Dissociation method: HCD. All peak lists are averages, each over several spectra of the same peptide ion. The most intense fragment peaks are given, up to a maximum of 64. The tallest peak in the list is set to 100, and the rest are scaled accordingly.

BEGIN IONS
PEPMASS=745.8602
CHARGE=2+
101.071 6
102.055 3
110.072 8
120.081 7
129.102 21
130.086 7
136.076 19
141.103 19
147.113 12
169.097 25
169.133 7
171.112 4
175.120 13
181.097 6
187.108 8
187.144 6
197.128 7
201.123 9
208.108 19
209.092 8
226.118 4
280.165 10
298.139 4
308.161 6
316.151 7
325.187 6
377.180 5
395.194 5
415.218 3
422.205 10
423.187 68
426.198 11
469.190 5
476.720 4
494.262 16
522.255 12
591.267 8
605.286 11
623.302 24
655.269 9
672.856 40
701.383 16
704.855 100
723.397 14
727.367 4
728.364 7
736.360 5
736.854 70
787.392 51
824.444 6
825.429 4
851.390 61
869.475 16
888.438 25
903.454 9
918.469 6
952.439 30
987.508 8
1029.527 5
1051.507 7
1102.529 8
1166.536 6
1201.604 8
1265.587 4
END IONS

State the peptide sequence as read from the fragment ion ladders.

Precursor at m/z 745.8602 and 2+, hence neutral mass 1489.706 Da.

The y ions, taken from the C-terminus, build up from water plus a proton (19.018):
y1 175.120: +156.102 = R
y3 469.190: +294.070 = tentatively M(+15.99) + M(+15.99)
y4 655.269: +186.079 = W
y6 851.390: +196.121 = a gap consistent with P + V
y7 952.439: +101.049 = T
y8 1051.507: +99.068 = V
y9 1166.536: +115.029 = D
From the last y ion to the intact peptide (MH+): 324.18 = an unassigned stretch

b ladder as read from the N-terminus, with a proton (1.007) as the base:
b2 226.118: +225.111 = a gap consistent with P + Q
b3 325.187: +99.069 = V

Putting the steps together: <gap 225.111>VDVT<gap 196.121>W<gap 294.070>R. This is not a full sequence.

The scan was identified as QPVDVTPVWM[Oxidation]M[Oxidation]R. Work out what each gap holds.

Gap 225.111 -> QP (225.111)
Gap 196.121 -> PV (196.121)
Gap 294.070 -> M[Oxidation]M[Oxidation] (294.071)
Whole peptide: calculated 1489.706 Da, measured 1489.706.

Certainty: near certain, 99%
Assigned peaks:
| m/z | ion |
|---|---|
| 175.120 | y1 |
| 469.190 | y3 |
| 655.269 | y4 |
| 851.390 | y6 |
| 426.198 | y6 2+ |
| 952.439 | y7 |
| 476.720 | y7 2+ |
| 1051.507 | y8 |
| 1166.536 | y9 |
| 226.118 | b2 |
| 325.187 | b3 |
| 591.267 | y4-CH4SO |
| 787.392 | y6-CH4SO |
| 888.438 | y7-CH4SO |
| 987.508 | y8-CH4SO |
| 1102.529 | y9-CH4SO |
| 1201.604 | y10-CH4SO |
| 208.108 | b2-H2O |
| 209.092 | b2-NH3 |
| 308.161 | b3-NH3 |
| 422.205 | b4-H2O |
| 423.187 | b4-NH3 |
| 522.255 | b5-NH3 |
| 623.302 | b6-NH3 |
| 101.071 | a1 |
| 736.854 | precursor-H2O 2+ |
| 169.133 | internal-PV-CO |
| 197.128 | internal-PV |
| 201.123 | internal-VT |
| 298.139 | internal-DVT-H2O |
| 316.151 | internal-DVT |
| 415.218 | internal-VDVT |